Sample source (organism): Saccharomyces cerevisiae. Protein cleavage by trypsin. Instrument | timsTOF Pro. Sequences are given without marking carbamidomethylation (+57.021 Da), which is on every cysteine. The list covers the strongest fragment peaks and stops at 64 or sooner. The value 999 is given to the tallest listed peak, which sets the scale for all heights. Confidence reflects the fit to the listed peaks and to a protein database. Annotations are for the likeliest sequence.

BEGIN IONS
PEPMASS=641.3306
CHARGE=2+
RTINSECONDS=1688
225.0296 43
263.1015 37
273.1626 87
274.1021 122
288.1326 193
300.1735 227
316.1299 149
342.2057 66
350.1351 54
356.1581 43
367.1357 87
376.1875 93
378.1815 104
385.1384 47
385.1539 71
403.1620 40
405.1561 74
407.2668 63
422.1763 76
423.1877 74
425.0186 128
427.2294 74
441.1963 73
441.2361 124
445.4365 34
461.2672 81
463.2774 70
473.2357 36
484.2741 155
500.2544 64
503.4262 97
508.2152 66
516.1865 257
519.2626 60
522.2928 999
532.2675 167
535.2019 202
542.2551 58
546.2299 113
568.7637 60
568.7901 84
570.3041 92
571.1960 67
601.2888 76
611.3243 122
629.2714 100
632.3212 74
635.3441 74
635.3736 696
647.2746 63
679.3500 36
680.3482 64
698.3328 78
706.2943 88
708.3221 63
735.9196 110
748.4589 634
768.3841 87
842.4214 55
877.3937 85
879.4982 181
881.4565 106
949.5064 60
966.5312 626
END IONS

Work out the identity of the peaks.
* 407.2668 = y3
* 522.2928 = y4
* 635.3736 = y5
* 748.4589 = y6
* 879.4982 = y7
* 966.5312 = y8
* 316.1299 = b2
* 403.1620 = b3
* 647.2746 = b5
* 949.5064 = y8-NH3
* 385.1539 = b3-H2O
* 516.1865 = b4-H2O
* 629.2714 = b5-H2O
* 288.1326 = a2
* 632.3212 = parent-H2O²⁺
* 263.1015 = int. DF
* 376.1875 = int. LDF
* 405.1561 = int. WSM

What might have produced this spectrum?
{"EWSMLLDFLK": "99%"}

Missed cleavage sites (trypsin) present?
Zero.

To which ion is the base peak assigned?
The peak at m/z 522.2928 is y4: the last 4 residues (DFLK), charge 1+.

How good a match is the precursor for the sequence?
Error -0.7 ppm vs. calculated m/z 641.3310.

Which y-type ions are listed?
y3, y4, y5, y6, y7 and y8.